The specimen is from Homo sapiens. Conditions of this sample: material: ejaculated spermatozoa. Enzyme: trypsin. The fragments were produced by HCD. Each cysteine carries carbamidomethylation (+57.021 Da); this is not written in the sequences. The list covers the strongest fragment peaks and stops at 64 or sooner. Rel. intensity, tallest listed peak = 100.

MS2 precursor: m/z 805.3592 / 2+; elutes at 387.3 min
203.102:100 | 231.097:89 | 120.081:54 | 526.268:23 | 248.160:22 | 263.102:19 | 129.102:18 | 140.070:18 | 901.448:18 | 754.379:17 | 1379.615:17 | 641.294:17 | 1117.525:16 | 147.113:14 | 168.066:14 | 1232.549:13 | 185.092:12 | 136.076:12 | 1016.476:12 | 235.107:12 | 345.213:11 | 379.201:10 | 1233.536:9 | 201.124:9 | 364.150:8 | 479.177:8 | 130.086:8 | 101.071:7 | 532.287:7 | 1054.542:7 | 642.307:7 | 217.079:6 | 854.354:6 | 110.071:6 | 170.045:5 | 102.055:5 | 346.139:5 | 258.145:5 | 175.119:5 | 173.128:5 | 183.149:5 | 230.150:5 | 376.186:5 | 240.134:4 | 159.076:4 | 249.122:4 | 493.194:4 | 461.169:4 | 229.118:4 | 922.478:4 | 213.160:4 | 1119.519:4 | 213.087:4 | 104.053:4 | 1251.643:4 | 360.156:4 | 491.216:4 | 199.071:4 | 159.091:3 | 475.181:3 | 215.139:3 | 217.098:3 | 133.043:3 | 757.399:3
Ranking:
1. TEFDTDFLDFMTK (confidence 99%)
Modifications: none; Share of listed intensity explained: 73%; From protein: Dynein axonemal heavy chain 8 (DNAH8, Q96JB1); Observed mass: 1608.704 Da
Explained peaks: imm E at 102.055; imm M at 104.053; imm F at 120.081; y1-H2O at 129.102; y1-NH3 at 130.086; y1 at 147.113; int. LD-CO at 201.124; a2 at 203.102; b2-H2O at 213.087; int. LD at 229.118; y2-H2O at 230.150; b2 at 231.097; int. FD-CO at 235.107; y2 at 248.160; int. FD at 263.102; int. FDT-H2O at 346.139; b3-H2O at 360.156; int. FDT at 364.150; int. DFL at 376.186; y3 at 379.201; b4-H2O at 475.181; int. FDTD at 479.177; int. DFLD at 491.216; b4 at 493.194; y4 at 526.268; y5 at 641.294; y6 at 754.379; y7 at 901.448; y8 at 1016.476; y9 at 1117.525; y10 at 1232.549; y11 at 1379.615